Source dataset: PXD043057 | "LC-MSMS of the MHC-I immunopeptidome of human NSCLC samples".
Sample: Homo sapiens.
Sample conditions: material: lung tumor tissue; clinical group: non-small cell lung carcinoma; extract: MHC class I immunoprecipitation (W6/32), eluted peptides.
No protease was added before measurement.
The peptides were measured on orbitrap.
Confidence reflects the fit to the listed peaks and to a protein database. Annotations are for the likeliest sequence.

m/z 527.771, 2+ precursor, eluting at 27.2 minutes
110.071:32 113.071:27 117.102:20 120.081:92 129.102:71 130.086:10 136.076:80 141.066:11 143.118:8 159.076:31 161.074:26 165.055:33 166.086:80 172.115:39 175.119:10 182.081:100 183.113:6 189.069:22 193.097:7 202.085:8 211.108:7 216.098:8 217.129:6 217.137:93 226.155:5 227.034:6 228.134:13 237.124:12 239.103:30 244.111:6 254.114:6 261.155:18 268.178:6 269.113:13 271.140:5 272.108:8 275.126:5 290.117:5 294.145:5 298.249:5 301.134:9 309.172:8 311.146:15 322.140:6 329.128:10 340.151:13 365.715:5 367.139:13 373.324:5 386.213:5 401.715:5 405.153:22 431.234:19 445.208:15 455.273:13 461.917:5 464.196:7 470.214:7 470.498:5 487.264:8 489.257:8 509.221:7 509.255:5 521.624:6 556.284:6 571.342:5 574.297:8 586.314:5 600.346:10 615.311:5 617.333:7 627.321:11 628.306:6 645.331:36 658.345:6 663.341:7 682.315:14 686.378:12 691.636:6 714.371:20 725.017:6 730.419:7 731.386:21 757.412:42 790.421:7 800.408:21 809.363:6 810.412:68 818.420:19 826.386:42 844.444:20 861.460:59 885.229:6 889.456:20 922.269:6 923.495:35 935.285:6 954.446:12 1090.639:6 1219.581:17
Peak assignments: 166.086 (y1); 237.124 (y2); 682.315 (y6); 810.412 (y7); 923.495 (y8); 731.386 (b6); 818.420 (b7); 889.456 (b8); 800.408 (b7-H2O); 217.137 (a2); 790.421 (a7); 861.460 (a8); 487.264 (int(KRSD)); 120.081 (immonium F)
Peptide: MIKRSDSAF
Chance of being right: 99%
PTMs: none
Chemical formula: C45H75N13O14S
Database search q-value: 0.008
Measured neutral mass: 1053.527 Da
Another precursor seems to contribute: VQARMQASY/2 at m/z 527.26, with 182.081 (y1); 228.134 (b2); 269.113 (y2); 340.151 (y3); 455.273 (b4); 586.314 (b5); 714.371 (b6); 826.386 (y7); 954.446 (y8)